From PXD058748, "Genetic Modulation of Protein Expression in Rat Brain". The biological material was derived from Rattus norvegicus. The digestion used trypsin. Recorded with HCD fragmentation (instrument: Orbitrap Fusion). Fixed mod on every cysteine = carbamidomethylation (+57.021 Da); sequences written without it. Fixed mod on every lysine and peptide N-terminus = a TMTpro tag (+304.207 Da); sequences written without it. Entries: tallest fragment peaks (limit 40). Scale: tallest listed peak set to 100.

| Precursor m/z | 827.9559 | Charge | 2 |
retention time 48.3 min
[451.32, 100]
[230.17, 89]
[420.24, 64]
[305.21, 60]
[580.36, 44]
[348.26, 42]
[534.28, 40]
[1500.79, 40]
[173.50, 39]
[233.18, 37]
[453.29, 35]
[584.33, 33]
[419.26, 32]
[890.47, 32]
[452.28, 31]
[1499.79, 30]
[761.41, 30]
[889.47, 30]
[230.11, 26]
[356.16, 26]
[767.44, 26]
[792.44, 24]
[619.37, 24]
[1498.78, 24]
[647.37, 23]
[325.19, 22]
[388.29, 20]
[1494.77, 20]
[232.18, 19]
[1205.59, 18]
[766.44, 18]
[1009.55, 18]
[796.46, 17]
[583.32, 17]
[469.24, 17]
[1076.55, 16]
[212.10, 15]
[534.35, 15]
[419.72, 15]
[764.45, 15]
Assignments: 305.21 = cleaved tag | 420.24 = b1 | 451.32 = y1 | 534.28 = b2 | 580.36 = y2 | 619.37 = a3 | 647.37 = b3 | 761.41 = b4 | 766.44 = y3 | 889.47 = b5 | 890.47 = b5 isotope
Best candidate: DNLNQWEK
Match confidence: confident
Modified residues: only the fixed ones; Precursor error: +0.0 ppm; Explained intensity: 37%; Cleavages seen: 7 of 7; From protein: cAMP and cAMP-inhibited cGMP 3',5'-cyclic phosphodiesterase 10A (Pde10a, Q9QYJ6); Species: Rattus norvegicus; Precursor neutral mass: 1653.897 Da